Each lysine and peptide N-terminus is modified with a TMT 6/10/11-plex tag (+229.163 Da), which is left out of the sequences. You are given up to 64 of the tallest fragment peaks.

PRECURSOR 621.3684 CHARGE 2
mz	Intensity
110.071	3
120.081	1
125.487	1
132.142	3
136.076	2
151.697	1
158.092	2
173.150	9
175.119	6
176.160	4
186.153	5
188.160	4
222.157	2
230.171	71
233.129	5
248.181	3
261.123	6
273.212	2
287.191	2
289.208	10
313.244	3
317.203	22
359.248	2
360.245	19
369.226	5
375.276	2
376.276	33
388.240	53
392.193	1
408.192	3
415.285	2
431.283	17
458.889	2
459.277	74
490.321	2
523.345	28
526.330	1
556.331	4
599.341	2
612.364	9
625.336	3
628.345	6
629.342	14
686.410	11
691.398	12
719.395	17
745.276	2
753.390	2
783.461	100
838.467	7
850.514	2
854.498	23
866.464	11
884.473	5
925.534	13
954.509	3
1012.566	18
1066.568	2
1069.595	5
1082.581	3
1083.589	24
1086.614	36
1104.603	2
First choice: SAAPYFK, 0.99
Chemical formula: C54[13C]8H94N10[15N]2O14; Monoisotopic mass: 1240.7222 Da; Explained intensity: 74%; Backbone bonds with an ion: 6 of 6; Order taken from the database: none
Ions assigned:
* 376.276 = y1 +K
* 523.345 = y2 +F
* 686.410 = y3 +Y
* 783.461 = y4 +P
* 854.498 = y5 +A
* 925.534 = y6 +A
* 317.203 = b1 +S
* 388.240 = b2 +A
* 459.277 = b3 +A
* 556.331 = b4 +P
* 719.395 = b5 +Y
* 866.464 = b6 +F
* 359.248 = y1-17
* 289.208 = a1
* 360.245 = a2
* 431.283 = a3
* 691.398 = a5
* 838.467 = a6
* 612.364 = precursor-18(2+)
* 233.129 = int(PY-28)
* 261.123 = int(PY)
* 408.192 = int(PYF)
* 120.081 = imm F
* 136.076 = imm Y
* 230.171 = cleaved tag

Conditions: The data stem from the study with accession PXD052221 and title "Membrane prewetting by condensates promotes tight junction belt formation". Sample: Canis lupus familiaris. Sample conditions: strain: MDCK-II. Enzyme: trypsin. The mass spectrometer used for acquisition was Orbitrap Fusion Lumos.